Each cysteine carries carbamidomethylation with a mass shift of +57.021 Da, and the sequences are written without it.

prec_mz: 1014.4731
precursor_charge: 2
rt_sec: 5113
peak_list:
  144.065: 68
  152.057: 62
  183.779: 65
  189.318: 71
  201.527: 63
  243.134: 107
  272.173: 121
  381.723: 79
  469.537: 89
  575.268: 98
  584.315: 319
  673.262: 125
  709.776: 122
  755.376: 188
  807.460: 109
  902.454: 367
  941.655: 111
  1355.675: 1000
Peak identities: y12 at 1355.675 | y8 at 902.454 | y5 at 584.315 | y7 at 755.376 | b6 at 673.262 | y2 at 272.173 | b2 at 243.134
Best candidate: IEEEGDPEQVFGNPQSPR - strong
Share of listed intensity explained: 70% | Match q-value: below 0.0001 | Observed mass: 2026.932 Da

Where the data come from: Source species: Salmonella enterica subsp. enterica serovar Typhimurium str. 14028S. The sample: strain: 14028s (NCTC 12023); genotype: wild type; material: whole cell lysate; treatment: growth temperature 20 °C; medium: LB medium. Proteins were subjected to digestion with trypsin. Measurements were performed with Q Exactive as the instrument.